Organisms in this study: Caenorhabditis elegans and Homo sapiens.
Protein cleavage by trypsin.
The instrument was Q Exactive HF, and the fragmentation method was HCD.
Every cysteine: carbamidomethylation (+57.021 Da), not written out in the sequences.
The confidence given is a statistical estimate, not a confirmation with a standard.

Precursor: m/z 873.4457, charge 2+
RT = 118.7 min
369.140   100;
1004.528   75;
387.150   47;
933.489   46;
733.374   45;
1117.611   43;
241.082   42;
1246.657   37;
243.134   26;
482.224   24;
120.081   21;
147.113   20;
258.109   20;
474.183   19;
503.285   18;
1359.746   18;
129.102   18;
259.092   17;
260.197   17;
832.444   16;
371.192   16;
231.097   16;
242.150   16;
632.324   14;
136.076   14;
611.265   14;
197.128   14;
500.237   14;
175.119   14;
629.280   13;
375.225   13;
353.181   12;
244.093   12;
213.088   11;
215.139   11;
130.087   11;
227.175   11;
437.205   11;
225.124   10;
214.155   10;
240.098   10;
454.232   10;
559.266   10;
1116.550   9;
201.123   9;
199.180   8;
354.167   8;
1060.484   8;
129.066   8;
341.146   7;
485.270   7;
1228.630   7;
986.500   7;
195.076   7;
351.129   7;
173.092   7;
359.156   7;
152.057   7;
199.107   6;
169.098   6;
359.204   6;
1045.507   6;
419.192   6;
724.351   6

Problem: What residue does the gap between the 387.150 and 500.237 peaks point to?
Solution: Spacing 113.087 -> leucine or isoleucine (L/I), residue mass 113.084.

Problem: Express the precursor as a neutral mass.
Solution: 1744.877 Da, which is the difference m/z − 1.00728 multiplied by 2.

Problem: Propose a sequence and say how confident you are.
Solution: EEQLEIATVTEQDLK
Match confidence: very strong, 99%
Other candidates: nothing close

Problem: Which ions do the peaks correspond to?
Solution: y1-H2O = 129.10, y1-NH3 = 130.09, y1 = 147.11, internal AT = 173.09, internal TV = 201.12, internal QL-CO = 214.16, internal LE-CO = 215.14, internal LE-H2O = 225.12, a2 = 231.10, internal EQ-H2O = 240.10, b2-H2O = 241.08, internal QL = 242.15, internal LE = 243.13, internal QD = 244.09, internal EQ = 258.11, b2 = 259.09, y2 = 260.20, internal EQL-H2O = 353.18, a3 = 359.16, b3-H2O = 369.14, internal EQL = 371.19, y3 = 375.23, b3 = 387.15, internal TEQD = 474.18, b4-H2O = 482.22, y4-H2O = 485.27, b4 = 500.24, y4 = 503.29, b5-H2O = 611.27, b5 = 629.28, y5 = 632.32, b6-H2O = 724.35, y6 = 733.37, y7 = 832.44, y8 = 933.49, y9 = 1004.53, y10 = 1117.61, y11 = 1246.66, y12 = 1359.75

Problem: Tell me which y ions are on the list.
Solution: y1, y2, y3, y4, y5, y6, y7, y8, y9, y10, y11 and y12.

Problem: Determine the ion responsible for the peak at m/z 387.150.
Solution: Ion: b3. m/z: 387.150. Corresponds to the first 3 residues (EEQ), charge 1+.

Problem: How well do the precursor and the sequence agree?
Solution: The error is +2.2 ppm, given a calculated m/z of 873.4438.